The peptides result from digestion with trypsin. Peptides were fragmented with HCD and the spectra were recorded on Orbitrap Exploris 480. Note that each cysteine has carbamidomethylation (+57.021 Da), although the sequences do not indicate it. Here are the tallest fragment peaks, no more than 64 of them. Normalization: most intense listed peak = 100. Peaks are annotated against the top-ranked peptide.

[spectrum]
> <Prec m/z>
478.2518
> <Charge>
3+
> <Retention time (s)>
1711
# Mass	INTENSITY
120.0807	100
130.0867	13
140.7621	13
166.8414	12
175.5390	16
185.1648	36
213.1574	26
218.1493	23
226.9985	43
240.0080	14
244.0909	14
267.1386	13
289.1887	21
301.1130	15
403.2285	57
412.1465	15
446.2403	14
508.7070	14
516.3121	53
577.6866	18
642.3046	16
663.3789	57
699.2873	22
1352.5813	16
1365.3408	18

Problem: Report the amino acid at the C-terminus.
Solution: K = lysine.

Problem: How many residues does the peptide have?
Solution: Residue count: 13.

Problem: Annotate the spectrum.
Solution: Imm-F = 120.0807 | y1-NH3 = 130.0867 | a2 = 185.1648 | b2 = 213.1574 | y2 = 218.1493 | int NE = 244.0909 | y3 = 289.1887 | int EGN = 301.1130 | y4 = 403.2285 | int FINA = 446.2403 | y5 = 516.3121 | b6 = 642.3046 | y6 = 663.3789

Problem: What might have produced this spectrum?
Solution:
- VLEGNEQFINAAK, probability 99%

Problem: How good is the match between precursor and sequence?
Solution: Theory gives m/z 478.2525; the error is then -1.5 ppm.

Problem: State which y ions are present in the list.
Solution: y2, y3, y4, y5 and y6.

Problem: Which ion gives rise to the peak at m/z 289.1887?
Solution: m/z 289.1887 is labelled y3, which refers to the last 3 residues (AAK), charge 1+.

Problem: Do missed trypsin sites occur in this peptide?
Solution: It has none.